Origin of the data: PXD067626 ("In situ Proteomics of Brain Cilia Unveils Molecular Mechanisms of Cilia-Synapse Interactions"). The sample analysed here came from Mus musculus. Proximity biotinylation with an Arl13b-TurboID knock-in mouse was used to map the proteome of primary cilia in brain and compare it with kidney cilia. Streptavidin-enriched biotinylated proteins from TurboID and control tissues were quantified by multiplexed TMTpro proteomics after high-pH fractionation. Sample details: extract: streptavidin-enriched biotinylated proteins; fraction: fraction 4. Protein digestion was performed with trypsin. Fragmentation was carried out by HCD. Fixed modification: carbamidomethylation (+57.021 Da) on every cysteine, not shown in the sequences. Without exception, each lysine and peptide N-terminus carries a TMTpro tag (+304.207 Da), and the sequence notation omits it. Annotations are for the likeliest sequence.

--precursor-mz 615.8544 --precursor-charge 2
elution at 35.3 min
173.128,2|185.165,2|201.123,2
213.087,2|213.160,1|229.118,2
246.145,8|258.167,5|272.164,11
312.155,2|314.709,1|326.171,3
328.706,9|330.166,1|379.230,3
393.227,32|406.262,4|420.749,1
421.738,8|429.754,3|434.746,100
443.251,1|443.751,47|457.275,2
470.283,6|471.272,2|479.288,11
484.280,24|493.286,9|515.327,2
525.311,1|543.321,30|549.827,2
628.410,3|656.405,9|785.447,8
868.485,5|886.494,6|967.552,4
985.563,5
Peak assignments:
246.145	y2
406.262	b1
543.321	b2
656.405	b3
785.447	b4
393.227	b4^2
886.494	b5
443.751	b5^2
985.563	b6
493.286	b6^2
549.827	b7^2
229.118	y2-NH3
525.311	b2-H2O
868.485	b5-H2O
434.746	b5-H2O^2
967.552	b6-H2O
484.280	b6-H2O^2
515.327	a2
628.410	a3
173.128	TV-CO internal
185.165	VI-CO internal
201.123	TV internal
213.160	VI internal
312.155	ETV-H2O internal
330.166	ETV internal
443.251	IETV internal
Sequences that fit:
1. THIETVIN (0.99)
Modified residues: only the fixed ones; Formula: C48[13C]7H92N12[15N]2O17; Monoisotopic mass: 1229.6940 Da; Precursor mass error: +0.2 ppm; Explained intensity: 82%; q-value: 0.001; Source protein: AP-2 complex subunit alpha-2 (Ap2a2, P17427); Species: Mus musculus; Cleavage: one end was not made by the enzyme; Residues whose order the peaks leave open: none